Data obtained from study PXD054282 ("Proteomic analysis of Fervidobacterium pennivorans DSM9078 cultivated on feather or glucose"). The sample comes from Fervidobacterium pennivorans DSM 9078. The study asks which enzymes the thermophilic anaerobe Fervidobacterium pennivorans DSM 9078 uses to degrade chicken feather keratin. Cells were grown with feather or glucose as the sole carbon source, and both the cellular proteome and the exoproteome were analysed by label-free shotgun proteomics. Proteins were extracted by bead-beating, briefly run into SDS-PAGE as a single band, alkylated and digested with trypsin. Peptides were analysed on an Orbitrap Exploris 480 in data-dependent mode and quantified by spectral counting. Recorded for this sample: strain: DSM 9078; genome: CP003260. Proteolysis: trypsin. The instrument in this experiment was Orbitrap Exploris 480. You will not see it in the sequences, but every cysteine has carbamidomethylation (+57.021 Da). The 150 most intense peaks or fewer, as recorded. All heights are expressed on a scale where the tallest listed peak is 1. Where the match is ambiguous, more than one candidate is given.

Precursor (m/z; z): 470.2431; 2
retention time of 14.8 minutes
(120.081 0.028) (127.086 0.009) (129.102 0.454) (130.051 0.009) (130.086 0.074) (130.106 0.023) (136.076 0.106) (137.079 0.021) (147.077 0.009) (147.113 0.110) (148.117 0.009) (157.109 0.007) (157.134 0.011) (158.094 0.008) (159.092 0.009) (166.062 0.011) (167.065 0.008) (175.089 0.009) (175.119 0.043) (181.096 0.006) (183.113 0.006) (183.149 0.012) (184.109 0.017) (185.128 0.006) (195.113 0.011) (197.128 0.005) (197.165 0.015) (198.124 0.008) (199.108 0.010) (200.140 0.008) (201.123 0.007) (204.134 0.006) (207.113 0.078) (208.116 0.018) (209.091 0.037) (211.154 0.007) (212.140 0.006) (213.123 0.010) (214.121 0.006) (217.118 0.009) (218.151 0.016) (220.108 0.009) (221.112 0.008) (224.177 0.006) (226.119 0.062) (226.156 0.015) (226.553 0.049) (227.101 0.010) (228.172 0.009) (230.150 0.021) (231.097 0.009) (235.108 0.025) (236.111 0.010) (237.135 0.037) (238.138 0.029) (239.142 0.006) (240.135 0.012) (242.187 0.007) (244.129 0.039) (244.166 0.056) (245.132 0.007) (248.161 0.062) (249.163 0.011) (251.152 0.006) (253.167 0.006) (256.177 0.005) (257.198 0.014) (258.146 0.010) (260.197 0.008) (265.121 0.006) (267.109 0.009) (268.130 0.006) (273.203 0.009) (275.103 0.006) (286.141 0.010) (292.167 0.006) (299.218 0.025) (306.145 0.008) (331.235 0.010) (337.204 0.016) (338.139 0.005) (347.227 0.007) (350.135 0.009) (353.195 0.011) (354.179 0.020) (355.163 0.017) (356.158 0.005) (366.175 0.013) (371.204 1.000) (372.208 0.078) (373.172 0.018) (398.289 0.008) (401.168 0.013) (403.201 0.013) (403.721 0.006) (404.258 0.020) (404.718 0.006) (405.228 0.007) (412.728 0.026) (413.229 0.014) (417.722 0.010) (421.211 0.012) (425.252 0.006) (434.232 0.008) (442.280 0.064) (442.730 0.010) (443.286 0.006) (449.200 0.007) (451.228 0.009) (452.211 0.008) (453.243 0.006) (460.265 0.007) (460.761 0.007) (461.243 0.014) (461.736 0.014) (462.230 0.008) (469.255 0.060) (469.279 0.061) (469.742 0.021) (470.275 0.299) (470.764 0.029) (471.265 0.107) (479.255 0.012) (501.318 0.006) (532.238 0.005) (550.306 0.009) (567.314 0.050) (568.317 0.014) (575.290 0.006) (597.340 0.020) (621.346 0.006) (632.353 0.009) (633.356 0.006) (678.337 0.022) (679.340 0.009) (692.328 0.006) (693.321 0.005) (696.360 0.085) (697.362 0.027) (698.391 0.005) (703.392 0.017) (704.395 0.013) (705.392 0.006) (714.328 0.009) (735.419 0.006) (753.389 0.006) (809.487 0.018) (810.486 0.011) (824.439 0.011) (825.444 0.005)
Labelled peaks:
| m/z | ion |
|---|---|
| 147.113 | y1 |
| 248.161 | y2 |
| 347.227 | y3 |
| 567.314 | y5 |
| 696.360 | y6 |
| 412.728 | y7²⁺ |
| 244.129 | b2 |
| 373.172 | b3 |
| 692.328 | b6 |
| 129.102 | y1-H2O |
| 130.086 | y1-NH3 |
| 230.150 | y2-H2O |
| 403.721 | y7-H2O²⁺ |
| 226.119 | b2-H2O |
| 227.101 | b2-NH3 |
| 355.163 | b3-H2O |
| 461.243 | parent-H2O²⁺ |
| 240.135 | GVT-H2O internal |
| 258.146 | GVT internal |
| 350.135 | EYG internal |
| 403.201 | KEY-H2O internal |
| 421.211 | KEY internal |
| 449.200 | EYGV internal |
| 136.076 | imm Y |
| 130.106 | y1-H2O+i |
| 137.079 | imm Y+i |
| 148.117 | y1+i |
| 245.132 | b2+i |
| 249.163 | y2+i |
| 413.229 | y7²⁺+i |
| 568.317 | y5+i |
| 697.362 | y6+i |
Rank 1: DKEYGVTK
Estimated probability: 99%
Lower-ranked matches: nothing close
Mods: none
Chemical formula: C41H66N10O15
Peptide ends: one end was not made by the enzyme
Residues the ladder does not order: Y4-G5